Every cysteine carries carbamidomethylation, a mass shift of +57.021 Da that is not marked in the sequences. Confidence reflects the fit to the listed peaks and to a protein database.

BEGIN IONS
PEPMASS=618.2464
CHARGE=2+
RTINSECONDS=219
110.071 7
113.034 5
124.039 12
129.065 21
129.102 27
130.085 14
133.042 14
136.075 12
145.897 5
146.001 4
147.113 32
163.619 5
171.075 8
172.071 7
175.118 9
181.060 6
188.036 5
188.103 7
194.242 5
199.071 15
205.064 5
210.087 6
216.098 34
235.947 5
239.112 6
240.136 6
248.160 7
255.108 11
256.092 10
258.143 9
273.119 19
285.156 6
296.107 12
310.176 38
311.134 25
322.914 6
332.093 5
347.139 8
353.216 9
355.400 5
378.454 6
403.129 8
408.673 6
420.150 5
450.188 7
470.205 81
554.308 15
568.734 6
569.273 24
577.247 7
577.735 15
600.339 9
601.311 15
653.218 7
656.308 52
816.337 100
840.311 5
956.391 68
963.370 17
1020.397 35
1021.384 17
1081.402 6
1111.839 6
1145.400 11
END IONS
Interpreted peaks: y1 +K 147.113, y2 +Y 310.176, y3 +C 470.205, y4 +V 569.273, y5 +S 656.308, y6 +C 816.337, y6 2+ 408.673, y7 +M(+15.99) 963.370, y8 +G 1020.397, b2 +TN 216.098, b3 +G 273.119, b4 +M(+15.99) 420.150, y1-H2O 129.102, y1-NH3 130.085, y8-CH4SO 956.391, b2-NH3 199.071, b3-H2O 255.108, b3-NH3 256.092, b4-NH3 403.129, a2 188.103, internal NG 172.071, internal GM(+15.99) 205.064, internal CSV 347.139, immonium C(cam) 133.042, immonium Y 136.075
Suggested sequence: TNGM(+15.99)CSVCYK
Probability: 99%
Mods: oxidation on M4
Monoisotopic mass: 1234.4781 Da
Mass error: +0.1 ppm
Explained intensity: 66%
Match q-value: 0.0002
Neutral mass: 1234.478 Da

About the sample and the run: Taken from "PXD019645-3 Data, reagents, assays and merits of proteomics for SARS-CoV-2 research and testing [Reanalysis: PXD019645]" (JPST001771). Experimental condition: material: cells. Proteins were cut into peptides with trypsin. Data acquired on Orbitrap Fusion Lumos.